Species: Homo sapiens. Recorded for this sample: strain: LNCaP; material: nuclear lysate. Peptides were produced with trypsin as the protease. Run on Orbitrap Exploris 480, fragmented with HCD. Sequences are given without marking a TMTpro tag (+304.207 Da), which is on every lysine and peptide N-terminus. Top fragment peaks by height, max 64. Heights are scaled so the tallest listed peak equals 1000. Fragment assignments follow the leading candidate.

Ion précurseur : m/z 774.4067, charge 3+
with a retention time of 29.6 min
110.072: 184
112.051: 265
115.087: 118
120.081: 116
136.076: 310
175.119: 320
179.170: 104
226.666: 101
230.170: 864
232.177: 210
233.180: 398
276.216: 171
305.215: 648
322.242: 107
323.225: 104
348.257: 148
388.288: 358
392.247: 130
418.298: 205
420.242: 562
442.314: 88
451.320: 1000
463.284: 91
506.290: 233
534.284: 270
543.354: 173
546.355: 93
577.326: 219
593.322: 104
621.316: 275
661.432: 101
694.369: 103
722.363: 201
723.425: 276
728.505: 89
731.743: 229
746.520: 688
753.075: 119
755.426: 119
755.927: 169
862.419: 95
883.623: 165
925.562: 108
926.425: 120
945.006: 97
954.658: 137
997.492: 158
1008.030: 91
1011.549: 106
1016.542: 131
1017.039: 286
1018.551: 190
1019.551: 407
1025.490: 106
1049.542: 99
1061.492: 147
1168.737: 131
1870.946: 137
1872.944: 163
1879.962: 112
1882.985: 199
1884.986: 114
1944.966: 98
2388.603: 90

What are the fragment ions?
136.076: imm Y | 305.215: whole tag | 392.247: a1 | 420.242: b1 | 442.314: y2^2 | 451.320: y1 | 506.290: a2 | 534.284: b2 | 543.354: y4^2 | 593.322: a3 | 621.316: b3 | 694.369: a4 | 722.363: b4 | 753.075: precursor-64^3 | 862.419: b6-64 | 883.623: y2 | 926.425: b6 | 954.658: y3 | 1025.490: b7-64 | 1168.737: y5-64

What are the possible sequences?
DNSTM[+15.9949]GYM[+15.9949]MAKK
How sure: good, 90%
Not ruled out: DNSTM[+15.9949]GYMM[+15.9949]AKK - speculative, 10%
Localization is not certain.

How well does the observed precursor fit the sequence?
Using the theoretical m/z of 774.4088, one obtains an error of -2.8 ppm.

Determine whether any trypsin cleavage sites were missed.
The count is 1, after K11.

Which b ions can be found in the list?
b1, b2, b3, b4 and b6.

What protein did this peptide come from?
Heat shock protein HSP 90-beta (HSP90AB1, P08238), residues 613 to 624; it is shared, with other genes numbering 1.